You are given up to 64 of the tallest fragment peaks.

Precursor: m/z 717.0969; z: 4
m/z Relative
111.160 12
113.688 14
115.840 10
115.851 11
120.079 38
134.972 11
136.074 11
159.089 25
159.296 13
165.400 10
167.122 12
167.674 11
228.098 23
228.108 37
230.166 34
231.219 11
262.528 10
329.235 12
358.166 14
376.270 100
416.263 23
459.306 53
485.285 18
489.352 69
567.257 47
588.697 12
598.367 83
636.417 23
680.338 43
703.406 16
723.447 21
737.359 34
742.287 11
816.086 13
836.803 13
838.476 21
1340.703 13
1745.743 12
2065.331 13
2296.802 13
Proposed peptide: [TMT6plex]-VSC[Trioxidation]LGVTDDGMAVATGSWDSFLK[TMT6plex]
Certainty: 90%
PTMs: a TMT 6/10/11-plex tag on the N-terminus, trioxidation on C3 and a TMT 6/10/11-plex tag on K23
Calculated monoisotopic mass: 2864.3978 Da
Precursor mass error: -13.7 ppm
Explained intensity: 50%
Backbone bonds with an ion: 10 of 22
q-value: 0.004
Residues whose order the peaks leave open: V6-W18
Fragment ions:
ion	m/z
y1	376.270
y2	489.352
y3	636.417
y4	723.447
y5	838.476
b1	329.235
b2	416.263
b3	567.257
b4	680.338
b5	737.359
Imm-F	120.079
Imm-W	159.089
tag ion	230.166

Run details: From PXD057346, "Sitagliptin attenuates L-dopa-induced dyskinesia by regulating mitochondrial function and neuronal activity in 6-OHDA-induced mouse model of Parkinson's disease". Sampled organism(s): Mus musculus. Experimental condition: run type: fraction series; material: striatum; mixed conditions: vehicle + L-dopa and sitagliptin + L-dopa; fraction: fraction 03. The digestion used trypsin. MS/MS on Orbitrap Exploris 240, fragmentation by HCD.